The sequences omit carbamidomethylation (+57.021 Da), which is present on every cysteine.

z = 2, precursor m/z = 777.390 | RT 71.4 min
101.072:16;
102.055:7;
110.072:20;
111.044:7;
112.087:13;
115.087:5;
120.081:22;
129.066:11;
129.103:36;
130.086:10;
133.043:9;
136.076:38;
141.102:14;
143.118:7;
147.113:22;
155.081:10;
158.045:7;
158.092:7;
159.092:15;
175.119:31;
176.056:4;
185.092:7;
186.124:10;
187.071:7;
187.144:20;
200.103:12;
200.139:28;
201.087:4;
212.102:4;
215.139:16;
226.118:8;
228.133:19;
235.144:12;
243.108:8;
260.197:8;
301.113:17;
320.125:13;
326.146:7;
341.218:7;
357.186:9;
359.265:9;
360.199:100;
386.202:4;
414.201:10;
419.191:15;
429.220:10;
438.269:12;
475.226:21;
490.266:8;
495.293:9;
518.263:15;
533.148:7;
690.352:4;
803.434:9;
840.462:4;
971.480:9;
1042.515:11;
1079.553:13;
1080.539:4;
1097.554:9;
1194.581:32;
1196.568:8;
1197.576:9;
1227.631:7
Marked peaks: [(175.119, "y1 +R"), (360.199, "y3 +GQ"), (475.226, "y4 +N[Deamidated]"), (1197.576, "y10"), (357.186, "b3 +RAE"), (690.352, "b6 +GLY"), (803.434, "b7 +L"), (1079.553, "b9 +FE"), (1194.581, "b10 +N[Deamidated]"), (158.092, "y1-NH3"), (301.113, "internal-N[Deamidated]GQ"), (101.072, "immonium Q"), (102.055, "immonium E"), (112.087, "immonium R-NH3"), (120.081, "immonium F"), (136.076, "immonium Y")]
Best match: RAEGLYLFEN[Deamidated]GQR, 99%
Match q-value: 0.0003
Source protein: C-type lectin domain family 11 member A (CLEC11A, Q9Y240)
Species: Homo sapiens
Measured neutral mass: 1552.765 Da
Order taken from the database: R1-E3, G4-Y6, F8-E9, G11-Q12

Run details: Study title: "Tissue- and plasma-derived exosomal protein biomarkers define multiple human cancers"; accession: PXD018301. Species listed for the study: Homo sapiens and Mus musculus. Conditions of this sample: strain: Pan02 (pancreatic cancer cell line); material: exosomes from cell culture supernatant; extract: sequential ultracentrifugation, tryptic digest. Digestion: trypsin. Fragmentation was carried out by HCD.